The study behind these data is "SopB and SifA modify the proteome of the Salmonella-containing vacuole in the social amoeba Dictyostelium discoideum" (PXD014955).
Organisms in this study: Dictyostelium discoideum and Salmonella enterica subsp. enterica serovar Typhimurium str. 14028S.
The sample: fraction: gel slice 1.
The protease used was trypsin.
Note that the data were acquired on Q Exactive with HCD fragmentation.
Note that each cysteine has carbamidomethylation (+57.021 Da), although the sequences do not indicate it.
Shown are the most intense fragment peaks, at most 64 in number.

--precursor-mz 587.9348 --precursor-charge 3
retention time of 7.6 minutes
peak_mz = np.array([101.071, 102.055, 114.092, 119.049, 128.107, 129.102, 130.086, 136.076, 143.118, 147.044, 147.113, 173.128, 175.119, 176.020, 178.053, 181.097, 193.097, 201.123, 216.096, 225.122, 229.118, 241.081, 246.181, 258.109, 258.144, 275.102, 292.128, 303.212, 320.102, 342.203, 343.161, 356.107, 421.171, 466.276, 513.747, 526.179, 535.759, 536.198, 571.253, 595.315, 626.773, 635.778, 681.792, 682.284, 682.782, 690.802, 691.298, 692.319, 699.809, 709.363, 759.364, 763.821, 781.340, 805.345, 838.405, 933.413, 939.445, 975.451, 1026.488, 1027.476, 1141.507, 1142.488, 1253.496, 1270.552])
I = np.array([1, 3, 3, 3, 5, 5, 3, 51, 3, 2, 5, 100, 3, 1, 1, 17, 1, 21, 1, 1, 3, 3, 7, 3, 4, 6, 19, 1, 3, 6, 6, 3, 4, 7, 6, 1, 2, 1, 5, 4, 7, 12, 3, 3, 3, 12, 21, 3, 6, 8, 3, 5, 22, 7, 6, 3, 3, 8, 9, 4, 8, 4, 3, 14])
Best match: SIYQEDSTENEYRK (near certain, 99%)
PTMs: none; Formula: C74H112N20O30; Share of listed intensity explained: 75%; Bond coverage: 12 of 13; Protein: Poly [ADP-ribose] polymerase (DDB_G0289141, Q54HY5); Order not fixed by the main ion series: S1-I2
Fragment ions:
101.071  immonium Q
102.055  immonium E
129.102  y1-H2O
130.086  y1-NH3
136.076  immonium Y
147.113  y1
173.128  a2
201.123  b2
258.109  int QE
292.128  int YQ
303.212  y2
421.171  int YQE
466.276  y3
513.747  y8²⁺
536.198  int YQED
571.253  y9²⁺
595.315  y4
626.773  y10-H2O²⁺
635.778  y10²⁺
690.802  y11-H2O²⁺
691.298  y11-NH3²⁺
699.809  y11²⁺
709.363  y5
781.340  y12²⁺
805.345  b7-H2O
838.405  y6
939.445  y7
1026.488  y8
1141.507  y9
1270.552  y10